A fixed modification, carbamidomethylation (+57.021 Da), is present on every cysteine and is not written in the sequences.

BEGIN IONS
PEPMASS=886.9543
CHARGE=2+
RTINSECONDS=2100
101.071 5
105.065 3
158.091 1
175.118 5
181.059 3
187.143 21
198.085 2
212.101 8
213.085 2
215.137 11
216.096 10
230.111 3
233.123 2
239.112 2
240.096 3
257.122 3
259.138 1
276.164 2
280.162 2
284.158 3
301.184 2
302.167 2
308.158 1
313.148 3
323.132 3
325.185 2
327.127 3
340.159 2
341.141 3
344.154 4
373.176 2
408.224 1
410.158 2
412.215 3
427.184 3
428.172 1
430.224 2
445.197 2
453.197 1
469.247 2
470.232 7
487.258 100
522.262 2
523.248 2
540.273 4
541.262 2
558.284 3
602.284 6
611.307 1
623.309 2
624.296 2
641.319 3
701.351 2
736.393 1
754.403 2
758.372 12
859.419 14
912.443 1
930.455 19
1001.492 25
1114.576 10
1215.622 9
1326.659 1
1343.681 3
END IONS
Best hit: TLSQQTLAATGVDPNTR
Estimated confidence: secure
Chemical formula: C73H125N23O28; Mass error: -7.0 ppm; Protein match: Small ribosomal subunit protein uS13 (rpsM, O86773); Position in protein: 28-44; Observed mass: 1771.894 Da
Assigned peaks: 175.118 -> y1 | 276.164 -> y2 | 487.258 -> y4 | 602.284 -> y5 | 701.351 -> y6 | 758.372 -> y7 | 859.419 -> y8 | 930.455 -> y9 | 1001.492 -> y10 | 1114.576 -> y11 | 1215.622 -> y12 | 1343.681 -> y13 | 215.137 -> b2 | 302.167 -> b3 | 430.224 -> b4 | 558.284 -> b5 | 158.091 -> y1-17 | 259.138 -> y2-17 | 373.176 -> y3-17 | 469.247 -> y4-18 | 470.232 -> y4-17 | 912.443 -> y9-18 | 1326.659 -> y13-17 | 284.158 -> b3-18 | 412.215 -> b4-18 | 540.273 -> b5-18 | 541.262 -> b5-17 | 641.319 -> b6-18 | 754.403 -> b7-18 | 187.143 -> a2 | 198.085 -> SQ-18 internal | 212.101 -> PN internal | 213.085 -> DP internal | 216.096 -> SQ internal | 230.111 -> QT internal | 257.122 -> QQ internal | 313.148 -> PNT internal | 327.127 -> DPN internal | 344.154 -> SQQ internal | 428.172 -> DPNT internal | 445.197 -> SQQT internal | 101.071 -> imm(Q)

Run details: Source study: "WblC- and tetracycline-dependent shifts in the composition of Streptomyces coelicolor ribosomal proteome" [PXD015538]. The origin of the sample is Streptomyces coelicolor A3(2). The study tests whether the antibiotic-responsive transcription factor WblC (WhiB7) changes the protein composition of ribosomes during tetracycline stress in Streptomyces coelicolor. 70S ribosome fractions from untreated wild type, tetracycline-treated wild type and tetracycline-treated ΔwblC cells were compared by label-free quantitative proteomics. Sample details: strain: A3(2); material: 70S ribosome fraction; genotype: wild type; treatment: untreated. The sample was digested using trypsin. Measured on Q Exactive (HCD).